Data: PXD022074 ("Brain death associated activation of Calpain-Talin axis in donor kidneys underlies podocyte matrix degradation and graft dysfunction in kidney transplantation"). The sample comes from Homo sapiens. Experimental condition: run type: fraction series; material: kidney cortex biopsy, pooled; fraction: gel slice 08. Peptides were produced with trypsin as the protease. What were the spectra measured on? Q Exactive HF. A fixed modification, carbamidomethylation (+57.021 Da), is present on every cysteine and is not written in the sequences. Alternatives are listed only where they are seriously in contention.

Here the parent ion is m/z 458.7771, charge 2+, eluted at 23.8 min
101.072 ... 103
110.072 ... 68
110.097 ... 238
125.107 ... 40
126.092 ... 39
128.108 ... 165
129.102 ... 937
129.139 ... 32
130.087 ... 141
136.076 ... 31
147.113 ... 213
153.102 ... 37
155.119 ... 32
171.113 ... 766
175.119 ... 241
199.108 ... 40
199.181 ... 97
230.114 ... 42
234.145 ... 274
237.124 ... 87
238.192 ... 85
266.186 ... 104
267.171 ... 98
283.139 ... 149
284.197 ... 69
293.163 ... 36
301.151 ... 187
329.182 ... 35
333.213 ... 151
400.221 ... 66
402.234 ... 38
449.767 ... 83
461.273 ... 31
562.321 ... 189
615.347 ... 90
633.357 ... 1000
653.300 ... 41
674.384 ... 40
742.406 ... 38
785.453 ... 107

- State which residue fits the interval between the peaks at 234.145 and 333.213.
  The match is valine (V): gap 99.068, residue mass 99.068.

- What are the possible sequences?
    AAVLTQVSK - near certain

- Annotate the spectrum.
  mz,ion
147.113,y1
234.145,y2
333.213,y3
461.273,y4
562.321,y5
129.102,y1-18
130.087,y1-17
449.767,precursor-18^2
101.072,immonium Q

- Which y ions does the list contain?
  y1, y2, y3, y4 and y5.

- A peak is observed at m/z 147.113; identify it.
  The ion y1 accounts for m/z 147.113: the last residue (K), charge 1+.

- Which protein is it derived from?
  Tudor domain-containing protein 15 (TDRD15, B5MCY1), residues 818 to 826.